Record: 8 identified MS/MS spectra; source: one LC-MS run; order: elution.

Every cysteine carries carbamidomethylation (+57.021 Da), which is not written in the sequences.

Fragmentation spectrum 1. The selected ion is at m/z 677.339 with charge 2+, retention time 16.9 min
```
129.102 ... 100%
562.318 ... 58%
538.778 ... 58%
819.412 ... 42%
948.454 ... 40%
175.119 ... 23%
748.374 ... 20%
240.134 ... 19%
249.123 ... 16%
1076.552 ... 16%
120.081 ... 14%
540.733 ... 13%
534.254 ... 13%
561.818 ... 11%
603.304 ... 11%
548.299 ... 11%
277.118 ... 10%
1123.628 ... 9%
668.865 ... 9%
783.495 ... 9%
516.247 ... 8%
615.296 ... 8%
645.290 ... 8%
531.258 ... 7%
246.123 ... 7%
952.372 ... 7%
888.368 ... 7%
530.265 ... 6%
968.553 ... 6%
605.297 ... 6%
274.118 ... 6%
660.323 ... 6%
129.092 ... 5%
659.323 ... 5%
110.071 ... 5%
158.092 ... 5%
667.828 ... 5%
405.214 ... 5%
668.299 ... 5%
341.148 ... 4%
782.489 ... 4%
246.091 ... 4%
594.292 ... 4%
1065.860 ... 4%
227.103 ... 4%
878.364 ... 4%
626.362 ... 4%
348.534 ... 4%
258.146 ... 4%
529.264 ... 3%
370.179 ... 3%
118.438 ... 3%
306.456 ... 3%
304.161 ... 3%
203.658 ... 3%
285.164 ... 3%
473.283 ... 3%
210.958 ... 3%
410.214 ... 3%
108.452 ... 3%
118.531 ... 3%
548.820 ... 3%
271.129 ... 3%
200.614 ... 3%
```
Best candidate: FEKEAAEMNKR selected as M+1
Probability: 99%
Next best: -
Measured neutral mass: 1352.663 Da (M+1 peak)
Fragment matches:
120.081  imm(F)
158.092  y1-NH3
175.119  y1
240.134  int EK-H2O
246.091  int MN
249.123  a2
258.146  int EK
277.118  b2
405.214  b3
410.214  y7^2+
516.247  b4-H2O
530.265  y9-NH3^2+
534.254  b4
538.778  y9^2+
548.299  y4
594.292  y10-H2O^2+
603.304  y10^2+
605.297  b5
659.323  y5-H2O
660.323  y5-NH3
667.828  precursor-H2O^2+
748.374  y6
819.412  y7
948.454  y8
1076.552  y9

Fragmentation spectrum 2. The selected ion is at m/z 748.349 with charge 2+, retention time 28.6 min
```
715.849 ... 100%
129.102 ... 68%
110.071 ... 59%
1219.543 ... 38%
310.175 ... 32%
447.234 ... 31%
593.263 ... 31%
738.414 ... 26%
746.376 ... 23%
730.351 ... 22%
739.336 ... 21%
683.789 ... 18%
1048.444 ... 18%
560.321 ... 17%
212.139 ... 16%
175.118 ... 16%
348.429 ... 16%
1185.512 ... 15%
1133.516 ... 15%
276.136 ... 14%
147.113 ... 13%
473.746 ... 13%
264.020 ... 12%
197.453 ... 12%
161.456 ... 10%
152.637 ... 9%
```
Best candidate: KM(ox)SGDDVGELHYK selected as M+1
Probability: 99%
Next best: -
Protein's organism: Marchantia polymorpha | Measured neutral mass: 1494.683 Da (M+1 peak)
Fragment matches:
110.071  imm(H)
129.102  y1-H2O
147.113  y1
212.139  b2-CH4SO
276.136  b2
310.175  y2
447.234  y3
560.321  y4
593.263  b11^2+
683.789  y12^2+
715.849  precursor-CH4SO^2+
739.336  precursor-NH3^2+
746.376  y6
1048.444  b10
1185.512  b11
1219.543  y11

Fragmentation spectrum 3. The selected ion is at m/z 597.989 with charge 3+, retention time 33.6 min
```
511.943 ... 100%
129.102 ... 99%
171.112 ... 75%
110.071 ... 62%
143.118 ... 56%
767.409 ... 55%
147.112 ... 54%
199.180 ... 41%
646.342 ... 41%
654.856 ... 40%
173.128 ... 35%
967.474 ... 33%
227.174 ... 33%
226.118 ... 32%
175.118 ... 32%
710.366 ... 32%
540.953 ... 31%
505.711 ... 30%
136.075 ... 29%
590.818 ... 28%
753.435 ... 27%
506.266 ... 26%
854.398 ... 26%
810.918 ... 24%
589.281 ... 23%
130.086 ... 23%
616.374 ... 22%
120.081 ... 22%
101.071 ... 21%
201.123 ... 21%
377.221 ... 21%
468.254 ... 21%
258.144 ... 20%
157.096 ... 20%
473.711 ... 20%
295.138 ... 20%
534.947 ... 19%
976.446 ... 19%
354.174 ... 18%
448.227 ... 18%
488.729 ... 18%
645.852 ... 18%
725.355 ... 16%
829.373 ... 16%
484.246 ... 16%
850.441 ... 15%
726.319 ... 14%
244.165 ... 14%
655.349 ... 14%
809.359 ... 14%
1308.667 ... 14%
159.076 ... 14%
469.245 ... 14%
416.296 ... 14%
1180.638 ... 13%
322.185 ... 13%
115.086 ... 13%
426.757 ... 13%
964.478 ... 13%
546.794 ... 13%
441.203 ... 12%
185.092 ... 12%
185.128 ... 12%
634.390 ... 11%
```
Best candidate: VASPQQAQEVHAEIRK selected as M+1
Probability: 99%
Next best: -
Measured neutral mass: 1790.945 Da (M+1 peak)
Fragment matches:
101.071  imm(Q)
110.071  imm(H)
129.102  y1-H2O
130.086  y1-NH3
143.118  a2
147.112  y1
171.112  b2
258.144  b3
354.174  int PQQ
377.221  y6^2+
416.296  y3
426.757  y7^2+
511.943  y13^3+
540.953  y14^3+
546.794  y9-NH3^2+
590.818  y10^2+
616.374  y5
645.852  y11-H2O^2+
646.342  y11-NH3^2+
654.856  y11^2+
710.366  y12-NH3^2+
753.435  y6
767.409  y13^2+
810.918  y14^2+
1180.638  y10

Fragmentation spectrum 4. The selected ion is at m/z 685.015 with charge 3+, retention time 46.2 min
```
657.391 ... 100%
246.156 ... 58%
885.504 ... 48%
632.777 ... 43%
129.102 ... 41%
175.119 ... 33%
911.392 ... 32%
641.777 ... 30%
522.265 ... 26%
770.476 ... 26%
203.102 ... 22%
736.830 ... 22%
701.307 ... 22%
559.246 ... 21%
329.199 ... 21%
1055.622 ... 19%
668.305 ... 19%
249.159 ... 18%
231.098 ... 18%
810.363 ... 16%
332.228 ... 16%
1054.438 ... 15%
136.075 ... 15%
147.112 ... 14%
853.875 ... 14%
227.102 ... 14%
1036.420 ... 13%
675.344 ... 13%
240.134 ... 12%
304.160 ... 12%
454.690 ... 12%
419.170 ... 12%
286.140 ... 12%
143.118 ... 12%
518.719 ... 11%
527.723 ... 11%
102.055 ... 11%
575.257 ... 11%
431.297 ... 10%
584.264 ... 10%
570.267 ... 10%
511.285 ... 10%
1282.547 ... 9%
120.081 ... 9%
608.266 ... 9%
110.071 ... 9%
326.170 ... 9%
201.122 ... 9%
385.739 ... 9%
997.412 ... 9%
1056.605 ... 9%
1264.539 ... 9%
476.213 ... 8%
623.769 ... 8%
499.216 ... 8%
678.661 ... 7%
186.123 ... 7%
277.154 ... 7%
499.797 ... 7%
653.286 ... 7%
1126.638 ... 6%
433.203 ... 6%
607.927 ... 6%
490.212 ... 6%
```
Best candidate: EKEEHSDAAGLDLPEVGKK selected as M+1
Probability: 99%
Next best: -
Protein's organism: Marchantia polymorpha | Measured neutral mass: 2052.023 Da (M+1 peak)
Fragment matches:
102.055  a1
110.071  imm(H)
129.102  y1-H2O
147.112  y1
186.123  int GK
227.102  int PE
240.134  b2-H2O
286.140  int GLD
326.170  int DLP
329.199  y6^2+
332.228  y3
385.739  y7^2+
419.170  b7-H2O^2+
431.297  y4
454.690  b8-H2O^2+
490.212  b9-H2O^2+
499.216  b9^2+
499.797  y9^2+
511.285  int PEVGK
518.719  b10-H2O^2+
527.723  b10^2+
575.257  b11-H2O^2+
584.264  b11^2+
632.777  b12-H2O^2+
641.777  b12^2+
653.286  b5
657.391  y6
770.476  y7
885.504  y8
997.412  b9
1036.420  b10-H2O
1054.438  b10
1126.638  y11
1264.539  b12-H2O
1282.547  b12

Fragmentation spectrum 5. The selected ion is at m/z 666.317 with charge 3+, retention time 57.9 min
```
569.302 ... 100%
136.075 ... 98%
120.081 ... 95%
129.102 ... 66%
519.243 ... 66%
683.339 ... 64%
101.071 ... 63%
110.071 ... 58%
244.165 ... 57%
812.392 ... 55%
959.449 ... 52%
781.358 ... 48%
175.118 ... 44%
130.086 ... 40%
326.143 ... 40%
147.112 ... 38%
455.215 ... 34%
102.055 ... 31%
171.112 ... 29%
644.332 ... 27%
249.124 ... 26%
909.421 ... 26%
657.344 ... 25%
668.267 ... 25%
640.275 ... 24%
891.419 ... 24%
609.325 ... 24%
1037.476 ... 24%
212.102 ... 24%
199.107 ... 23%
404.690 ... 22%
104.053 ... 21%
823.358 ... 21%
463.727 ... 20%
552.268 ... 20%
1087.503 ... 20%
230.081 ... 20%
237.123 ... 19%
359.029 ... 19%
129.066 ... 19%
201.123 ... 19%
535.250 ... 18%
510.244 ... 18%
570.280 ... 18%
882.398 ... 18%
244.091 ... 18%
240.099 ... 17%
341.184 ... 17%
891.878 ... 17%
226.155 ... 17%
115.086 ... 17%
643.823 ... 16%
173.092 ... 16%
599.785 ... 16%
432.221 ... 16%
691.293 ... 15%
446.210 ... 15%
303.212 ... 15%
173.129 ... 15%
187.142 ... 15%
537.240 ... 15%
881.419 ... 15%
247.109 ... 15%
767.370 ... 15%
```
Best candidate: TPNSHMLQQFENPNNPK selected as M+1
Probability: 99%
Next best: -
Protein's organism: Marchantia polymorpha | Measured neutral mass: 1995.929 Da (M+1 peak)
Fragment matches:
101.071  imm(Q)
102.055  imm(E)
104.053  imm(M)
110.071  imm(H)
120.081  imm(F)
129.102  y1-H2O
130.086  y1-NH3
147.112  y1
171.112  a2
199.107  b2
212.102  int PN
226.155  y2-H2O
244.091  int EN
244.165  y2
326.143  int NPN
341.184  y3-NH3
446.210  b8-H2O^2+
455.215  b8^2+
510.244  int HMLQ
519.243  b9^2+
535.250  y9-H2O^2+
537.240  b5
569.302  y5
683.339  y6
781.358  b7
812.392  y7
891.419  b8-H2O
909.421  b8
959.449  y8
1037.476  b9
1087.503  y9

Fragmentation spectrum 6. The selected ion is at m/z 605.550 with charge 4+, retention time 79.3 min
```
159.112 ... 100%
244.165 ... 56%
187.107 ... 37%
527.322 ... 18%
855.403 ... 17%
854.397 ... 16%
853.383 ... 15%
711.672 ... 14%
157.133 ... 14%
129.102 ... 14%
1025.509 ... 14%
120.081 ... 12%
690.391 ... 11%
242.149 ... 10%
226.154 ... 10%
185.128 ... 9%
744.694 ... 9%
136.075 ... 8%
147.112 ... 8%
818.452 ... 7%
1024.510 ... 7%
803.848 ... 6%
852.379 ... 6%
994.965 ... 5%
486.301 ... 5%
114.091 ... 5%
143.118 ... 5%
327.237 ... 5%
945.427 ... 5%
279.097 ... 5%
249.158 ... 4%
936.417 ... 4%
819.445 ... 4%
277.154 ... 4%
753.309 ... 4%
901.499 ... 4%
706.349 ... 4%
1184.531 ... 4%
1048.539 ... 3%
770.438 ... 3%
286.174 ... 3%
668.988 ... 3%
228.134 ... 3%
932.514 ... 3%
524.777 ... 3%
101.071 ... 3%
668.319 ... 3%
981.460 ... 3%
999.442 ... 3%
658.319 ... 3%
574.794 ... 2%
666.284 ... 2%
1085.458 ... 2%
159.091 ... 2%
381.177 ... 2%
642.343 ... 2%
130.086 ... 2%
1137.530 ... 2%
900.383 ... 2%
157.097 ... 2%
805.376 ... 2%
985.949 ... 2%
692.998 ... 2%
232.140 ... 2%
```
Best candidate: SVVGAADHDSVFGQFMKDPSVPK selected as M+1
Probability: 99%
Next best: -
Measured neutral mass: 2418.171 Da (M+1 peak)
Fragment matches:
101.071  imm(Q)
120.081  imm(F)
129.102  y1-H2O
130.086  y1-NH3
147.112  y1
157.097  int VG
159.112  a2
187.107  b2
226.154  y2-H2O
228.134  int VGA
244.165  y2
286.174  b3
524.777  y9^2+
527.322  y5
642.343  y6
668.988  y18^3+
711.672  y20^3+
744.694  y21^3+
770.438  y7
852.379  b9
853.383  b9 M+1
985.949  b19-H2O^2+
994.965  b19^2+
1048.539  y9

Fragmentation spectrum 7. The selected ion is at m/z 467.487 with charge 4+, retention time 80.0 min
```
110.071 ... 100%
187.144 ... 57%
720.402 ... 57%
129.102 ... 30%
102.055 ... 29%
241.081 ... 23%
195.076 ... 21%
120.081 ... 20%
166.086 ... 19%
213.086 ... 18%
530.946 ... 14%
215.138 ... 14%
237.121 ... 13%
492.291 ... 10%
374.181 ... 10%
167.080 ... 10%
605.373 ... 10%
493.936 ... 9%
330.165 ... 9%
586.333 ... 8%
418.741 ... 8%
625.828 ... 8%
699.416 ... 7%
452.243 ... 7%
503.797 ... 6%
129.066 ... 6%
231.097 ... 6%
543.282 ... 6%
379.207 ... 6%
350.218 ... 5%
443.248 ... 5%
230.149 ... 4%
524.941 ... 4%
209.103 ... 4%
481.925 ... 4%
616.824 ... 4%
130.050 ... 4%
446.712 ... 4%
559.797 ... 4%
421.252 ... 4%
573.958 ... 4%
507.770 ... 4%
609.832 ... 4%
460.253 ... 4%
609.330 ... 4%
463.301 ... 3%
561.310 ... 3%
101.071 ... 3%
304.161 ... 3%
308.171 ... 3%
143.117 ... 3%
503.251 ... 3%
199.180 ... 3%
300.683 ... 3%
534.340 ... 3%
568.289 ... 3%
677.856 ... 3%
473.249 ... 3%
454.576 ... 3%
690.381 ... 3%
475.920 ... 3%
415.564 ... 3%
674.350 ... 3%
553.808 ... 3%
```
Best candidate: EEETKEDGLHLLVHAF
Probability: 99%
Next best: -
Protein's organism: Marchantia polymorpha | Measured neutral mass: 1865.919 Da | Peptide ends: one end was not made by the enzyme
Fragment matches:
102.055  a1
110.071  imm(H)
120.081  imm(F)
166.086  y1
209.103  int HA
230.149  int TK
231.097  a2
237.121  y2
241.081  b2-H2O
308.171  int GLH
350.218  int LVH
374.181  y3
418.741  y7^2+
421.252  int GLHL
460.253  y12^3+
463.301  int HLLV
473.249  y4
493.936  y13^3+
503.797  y9^2+
561.310  y10^2+
586.333  y5
616.824  y11-H2O^2+
625.828  y11^2+
699.416  y6

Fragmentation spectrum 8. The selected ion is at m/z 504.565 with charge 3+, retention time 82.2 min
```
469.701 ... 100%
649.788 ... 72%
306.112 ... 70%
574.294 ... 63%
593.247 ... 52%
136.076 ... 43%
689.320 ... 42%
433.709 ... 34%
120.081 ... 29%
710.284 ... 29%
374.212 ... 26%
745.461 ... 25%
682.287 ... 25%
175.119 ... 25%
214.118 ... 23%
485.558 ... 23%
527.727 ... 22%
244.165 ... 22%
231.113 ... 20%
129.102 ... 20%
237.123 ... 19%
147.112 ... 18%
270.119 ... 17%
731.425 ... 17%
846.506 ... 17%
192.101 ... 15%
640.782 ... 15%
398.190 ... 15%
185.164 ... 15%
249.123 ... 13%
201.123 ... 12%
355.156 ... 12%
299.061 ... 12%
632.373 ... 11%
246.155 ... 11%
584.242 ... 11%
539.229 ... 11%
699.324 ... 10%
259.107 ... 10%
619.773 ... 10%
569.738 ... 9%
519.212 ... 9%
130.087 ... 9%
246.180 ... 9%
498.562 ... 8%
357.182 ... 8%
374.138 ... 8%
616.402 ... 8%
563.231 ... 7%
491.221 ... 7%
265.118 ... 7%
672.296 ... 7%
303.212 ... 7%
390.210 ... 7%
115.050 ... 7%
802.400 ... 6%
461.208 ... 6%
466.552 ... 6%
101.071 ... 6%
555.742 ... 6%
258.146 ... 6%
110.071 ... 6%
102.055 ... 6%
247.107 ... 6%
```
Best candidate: GGVIMDVIDAEQAR + a calcium ion in place of two protons (+37.947 Da) (site open)
Probability: 90%
Next best: -
Protein's organism: Marchantia polymorpha | Measured neutral mass: 1510.673 Da
Fragment matches:
101.071  imm(Q)
102.055  imm(E)
115.050  b2
175.119  y1
214.118  b3
246.155  y2
374.212  y3
466.552  y12^3+
485.558  y13^3+
498.562  precursor-H2O^3+
519.212  y9-NH3^2+
527.727  y9^2+
574.294  y5
584.242  y10-H2O^2+
593.247  y10^2+
640.782  y11-H2O^2+
649.788  y11^2+
672.296  y6-NH3
682.287  a7
689.320  y6
699.324  y12^2+
710.284  b7
802.400  y7

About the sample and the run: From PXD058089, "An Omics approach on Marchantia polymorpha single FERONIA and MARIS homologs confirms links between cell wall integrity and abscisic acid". Organism of origin: Marchantia polymorpha. The enzyme used for digestion was trypsin. MS2 spectra: HCD, acquired on Q Exactive Plus.